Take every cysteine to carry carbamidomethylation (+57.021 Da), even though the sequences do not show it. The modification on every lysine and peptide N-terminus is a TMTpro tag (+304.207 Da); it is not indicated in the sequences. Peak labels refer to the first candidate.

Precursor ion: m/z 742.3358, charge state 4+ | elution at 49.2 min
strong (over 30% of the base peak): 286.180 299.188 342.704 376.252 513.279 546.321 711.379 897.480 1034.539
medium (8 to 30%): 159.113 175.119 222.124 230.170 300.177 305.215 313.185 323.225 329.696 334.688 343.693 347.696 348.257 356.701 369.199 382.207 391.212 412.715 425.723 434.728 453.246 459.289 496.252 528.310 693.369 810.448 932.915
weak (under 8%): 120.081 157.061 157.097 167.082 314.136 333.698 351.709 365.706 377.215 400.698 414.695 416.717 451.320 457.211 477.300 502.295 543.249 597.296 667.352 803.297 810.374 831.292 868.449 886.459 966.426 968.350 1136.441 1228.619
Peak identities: 175.119: y1 +R; 513.279: y5; 711.379: y7 +PT; 810.448: y8 +V; 897.480: y9 +S; 1034.539: y10 +H; 1228.619: y12 +GH; 932.915: y18 2+; 376.252: b1 +A; 477.300: b2 +T; 496.252: y5-NH3; 597.296: y6-NH3; 693.369: y7-H2O; 459.289: b2-H2O; 546.321: b3-H3PO4; 810.374: b5-H2O; 348.257: a1; 120.081: F immonium; 305.215: whole tag
Likeliest peptide: ATS(+79.97)PSSSVSGDFDDGHHSVPTPGPSR isolated at M+1
Confidence: 0.90
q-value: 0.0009
From protein: Protein polybromo-1 (Pbrm1, Q8BSQ9)
Residues: 8-33
Taxon: Mus musculus
Stretches of unproven order: S3-V8, S9-D14, G15-H16, P20-T21, P22-S25

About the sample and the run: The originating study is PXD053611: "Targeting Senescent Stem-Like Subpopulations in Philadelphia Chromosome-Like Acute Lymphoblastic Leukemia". The biological source of the sample is Mus musculus. The sample: run type: fraction series; material: leukemia cells from xenograft; health: CRLF2-rearranged Ph-like B-cell acute lymphoblastic leukemia; treatment: ruxolitinib in vivo; extract: TiO2 phosphopeptide enrichment; mixed channels: ruxolitinib 0, 3, 7, 28, 56 days in two xenograft models; fraction: 18. Protein digestion was performed with trypsin. The mass spectrometer used was Q Exactive HF, with HCD as the fragmentation method.